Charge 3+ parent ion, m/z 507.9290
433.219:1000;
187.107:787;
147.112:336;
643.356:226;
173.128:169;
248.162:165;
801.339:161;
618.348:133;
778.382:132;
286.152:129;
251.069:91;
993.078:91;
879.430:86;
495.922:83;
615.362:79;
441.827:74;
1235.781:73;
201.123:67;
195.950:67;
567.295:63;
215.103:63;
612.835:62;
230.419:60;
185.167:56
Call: ERFPLTC(+57.02)EQLTK
Confidence in the match: confident, 99%
Modifications: carbamidomethylation on C7
Chemical formula: C66H108N18O21S
Precursor error: -0.4 ppm
Share of listed intensity explained: 54%
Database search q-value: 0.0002
From protein: CCR4-NOT transcription complex subunit let-711 (let-711, Q20937)
Residues: 2011-2022
Protein's organism: Caenorhabditis elegans
Observed mass: 1520.765 Da
Stretches of unproven order: E1-R2, P4-L5, E8-L10
Fragment matches:
y_1 147.112
y_2 248.162
b_2 286.152
b_3 433.219
a_5 615.362
y_5 618.348
b_5 643.356
y_6 778.382
y_7 879.430

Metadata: The sample under study is from Caenorhabditis elegans. Digestion: trypsin. Which instrument? Q Exactive. Where isotope peaks gave a fragment's charge, it was converted to its singly charged m/z.